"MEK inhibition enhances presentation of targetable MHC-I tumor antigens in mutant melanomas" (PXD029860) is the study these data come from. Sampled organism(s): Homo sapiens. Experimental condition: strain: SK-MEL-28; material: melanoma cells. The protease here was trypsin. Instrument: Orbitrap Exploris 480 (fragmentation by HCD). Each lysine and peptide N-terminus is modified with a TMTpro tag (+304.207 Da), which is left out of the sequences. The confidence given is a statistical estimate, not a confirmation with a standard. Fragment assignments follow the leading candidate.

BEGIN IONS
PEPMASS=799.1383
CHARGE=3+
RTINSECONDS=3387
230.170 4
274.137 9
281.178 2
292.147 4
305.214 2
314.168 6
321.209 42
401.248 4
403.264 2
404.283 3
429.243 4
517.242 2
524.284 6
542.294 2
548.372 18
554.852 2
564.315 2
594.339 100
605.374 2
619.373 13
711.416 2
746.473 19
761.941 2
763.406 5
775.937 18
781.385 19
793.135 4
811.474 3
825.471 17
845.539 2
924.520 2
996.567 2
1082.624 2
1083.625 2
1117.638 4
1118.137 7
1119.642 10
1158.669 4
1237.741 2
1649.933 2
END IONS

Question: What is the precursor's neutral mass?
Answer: The m/z less the proton mass (1.00728), all multiplied by 3, is 2394.393 Da.

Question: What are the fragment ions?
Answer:
548.372 → y2 +PK
746.473 → y4 +PT
845.539 → y5 +V
1158.669 → y8 +PSE
996.567 → y13++
404.283 → b1 +V
554.852 → b5++
1237.741 → b6 +E
619.373 → b6++
711.416 → b8++ +PS
775.937 → b9++ +E
1649.933 → b10 +V
825.471 → b10++
924.520 → b12++ +PT
793.135 → precursor-H2O+++
305.214 → cleaved tag

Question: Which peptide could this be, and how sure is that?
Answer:
  VGSQKEPSEVPTPK 0.99